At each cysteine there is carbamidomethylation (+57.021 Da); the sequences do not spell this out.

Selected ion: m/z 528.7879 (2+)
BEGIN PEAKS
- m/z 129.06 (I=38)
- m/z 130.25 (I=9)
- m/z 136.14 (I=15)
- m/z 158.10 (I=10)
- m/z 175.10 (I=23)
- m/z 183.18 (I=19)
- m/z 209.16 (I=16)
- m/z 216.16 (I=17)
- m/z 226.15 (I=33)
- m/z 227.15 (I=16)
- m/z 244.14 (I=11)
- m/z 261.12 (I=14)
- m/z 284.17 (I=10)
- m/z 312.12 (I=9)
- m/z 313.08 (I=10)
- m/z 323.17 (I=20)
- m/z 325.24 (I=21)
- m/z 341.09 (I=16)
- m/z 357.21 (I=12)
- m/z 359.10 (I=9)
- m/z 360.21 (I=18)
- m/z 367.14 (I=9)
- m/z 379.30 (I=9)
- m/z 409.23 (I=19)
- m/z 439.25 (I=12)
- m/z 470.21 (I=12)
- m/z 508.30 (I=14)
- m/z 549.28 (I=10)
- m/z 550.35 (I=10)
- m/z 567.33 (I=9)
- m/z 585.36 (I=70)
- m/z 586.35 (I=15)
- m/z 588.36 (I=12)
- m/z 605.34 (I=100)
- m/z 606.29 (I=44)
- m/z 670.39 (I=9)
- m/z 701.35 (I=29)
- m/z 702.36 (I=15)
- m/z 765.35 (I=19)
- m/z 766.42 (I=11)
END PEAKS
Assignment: (+42.01)-TTNLPQVNK, high, 99%
Modified residues: acetylation on the N-terminus | Elemental formula: C45H77N13O16 | Error: +0.1 ppm | Explained intensity: 25% | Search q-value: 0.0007 | Taxon: Trichodesmium erythraeum | Stretches of unproven order: T1-N3, P5-Q6, N8-K9
Annotation:
129.06,y1-H2O
244.14,y2-NH3
261.12,y2
341.09,b3-H2O
359.10,b3
360.21,y3
585.36,y5
586.35,y5+i

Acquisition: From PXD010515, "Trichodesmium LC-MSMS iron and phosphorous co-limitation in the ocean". Sample source (organism): Trichodesmium erythraeum IMS101. The sample: strain: IMS101. The peptides result from digestion with trypsin. Tandem mass spectra were obtained on Orbitrap Fusion. MS2 resolution: low (0.5 m/z tolerance).